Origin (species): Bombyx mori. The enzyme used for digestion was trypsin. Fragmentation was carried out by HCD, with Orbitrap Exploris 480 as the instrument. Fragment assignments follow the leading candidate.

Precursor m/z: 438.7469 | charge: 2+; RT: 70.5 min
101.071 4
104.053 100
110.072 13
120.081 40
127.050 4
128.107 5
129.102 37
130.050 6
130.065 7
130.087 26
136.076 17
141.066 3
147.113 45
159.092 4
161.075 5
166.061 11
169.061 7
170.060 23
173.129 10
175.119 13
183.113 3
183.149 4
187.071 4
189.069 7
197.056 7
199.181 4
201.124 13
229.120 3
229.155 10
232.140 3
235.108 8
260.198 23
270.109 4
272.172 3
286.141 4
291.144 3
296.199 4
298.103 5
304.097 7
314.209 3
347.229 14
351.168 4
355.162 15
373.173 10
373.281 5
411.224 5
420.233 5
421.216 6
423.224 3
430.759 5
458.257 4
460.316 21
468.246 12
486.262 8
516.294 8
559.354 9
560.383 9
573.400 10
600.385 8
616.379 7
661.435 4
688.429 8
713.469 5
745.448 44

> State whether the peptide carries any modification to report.
No modification to report.

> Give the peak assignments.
[(104.053, "M immonium"), (129.102, "y1-18"), (130.087, "y1-17"), (147.113, "y1"), (161.075, "a2"), (173.129, "int IS-28"), (183.113, "int IS-18"), (189.069, "b2"), (201.124, "int IS"), (229.120, "int DI"), (260.198, "y2"), (286.141, "int GDI"), (296.199, "int ISL-18"), (304.097, "b3"), (314.209, "int ISL"), (373.173, "int GDIS"), (373.281, "y3"), (460.316, "y4"), (573.400, "y5"), (688.429, "y6"), (745.448, "y7")]

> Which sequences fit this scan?
MGDISLIK
ID confidence: 0.99
Could also be: none close

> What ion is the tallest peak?
You are looking at M immonium at m/z 104.053, which corresponds to the immonium ion of methionine.